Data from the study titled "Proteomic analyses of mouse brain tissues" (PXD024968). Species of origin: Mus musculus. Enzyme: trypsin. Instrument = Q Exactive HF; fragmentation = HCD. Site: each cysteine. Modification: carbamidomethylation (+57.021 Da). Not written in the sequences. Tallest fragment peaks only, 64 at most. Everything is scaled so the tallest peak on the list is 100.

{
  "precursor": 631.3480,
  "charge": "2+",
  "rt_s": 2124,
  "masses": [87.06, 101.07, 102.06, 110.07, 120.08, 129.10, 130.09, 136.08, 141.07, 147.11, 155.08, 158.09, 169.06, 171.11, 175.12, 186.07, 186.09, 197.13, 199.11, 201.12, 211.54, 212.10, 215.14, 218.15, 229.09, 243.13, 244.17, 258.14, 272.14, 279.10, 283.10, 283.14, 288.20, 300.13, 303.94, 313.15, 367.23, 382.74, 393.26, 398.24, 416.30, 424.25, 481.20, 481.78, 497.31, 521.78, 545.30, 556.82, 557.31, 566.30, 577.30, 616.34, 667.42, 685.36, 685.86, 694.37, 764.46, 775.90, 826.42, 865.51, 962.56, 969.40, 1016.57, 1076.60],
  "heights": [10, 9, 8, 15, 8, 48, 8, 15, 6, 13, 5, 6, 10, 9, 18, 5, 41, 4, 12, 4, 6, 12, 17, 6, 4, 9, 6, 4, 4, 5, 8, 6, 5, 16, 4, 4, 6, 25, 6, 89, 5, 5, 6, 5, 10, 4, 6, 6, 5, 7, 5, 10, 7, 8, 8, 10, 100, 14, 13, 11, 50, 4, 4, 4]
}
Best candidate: ANNPTPGLVPGPK
Estimated probability: 99%
Alternative assignments: nothing close
Mods: none
Chemical formula: C56H92N16O17
Calculated monoisotopic mass: 1260.6826 Da
Precursor mass error: -0.9 ppm
Share of listed intensity explained: 67%
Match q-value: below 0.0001
Peak assignments:
87.06 imm. N
129.10 y1-H2O
130.09 y1-NH3
147.11 y1
155.08 internal PG
158.09 a2
169.06 b2-NH3
171.11 internal GL
186.09 b2
197.13 internal VP
199.11 internal PT
212.10 internal NP
229.09 internal NN
244.17 y2
272.14 a3
283.10 b3-NH3
300.13 b3
313.15 internal NPT
367.23 internal PGLV
382.74 y8++
398.24 y4
424.25 y9-H2O++
481.20 b5-NH3
481.78 y10++
497.31 y5
667.42 y7
764.46 y8
865.51 y9
962.56 y10
1076.60 y11